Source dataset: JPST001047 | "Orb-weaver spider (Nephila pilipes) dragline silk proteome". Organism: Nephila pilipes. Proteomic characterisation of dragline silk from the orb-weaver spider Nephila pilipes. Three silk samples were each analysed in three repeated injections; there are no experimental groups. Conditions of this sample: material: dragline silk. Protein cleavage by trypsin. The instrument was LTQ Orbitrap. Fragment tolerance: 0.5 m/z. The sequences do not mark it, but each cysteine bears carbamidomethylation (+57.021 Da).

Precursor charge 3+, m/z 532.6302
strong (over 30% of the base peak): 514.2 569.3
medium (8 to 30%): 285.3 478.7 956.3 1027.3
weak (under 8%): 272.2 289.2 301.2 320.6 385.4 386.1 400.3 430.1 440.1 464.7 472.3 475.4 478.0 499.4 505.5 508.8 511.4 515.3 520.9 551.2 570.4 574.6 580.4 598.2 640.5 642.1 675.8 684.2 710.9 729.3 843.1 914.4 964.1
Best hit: ASAAEVISNLAPSIPR
Reliability: very strong
Modified residues: none
Formula: C69H118N20O23
Calculated mass: 1594.8679 Da
Error: +0.6 ppm
Cleavages seen: 6 of 15
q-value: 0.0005
Protein match: Major ampullate spidroin 3B variant 1 (MaSp3B1, A0A8X6QY90)
Position in protein: 1068-1083
Precursor neutral mass: 1594.869 Da
Order taken from the database: A1-A4, E5-I7, N9-L10, S13-R16
Fragment annotation:
514.2 b11++
569.3 y5
285.3 y5++
1027.3 b11
478.7 b10++
956.3 b10
640.5 y6
472.3 y4
478.0 y9++
320.6 y6++
301.2 b4
570.4 y5 M+1
729.3 b8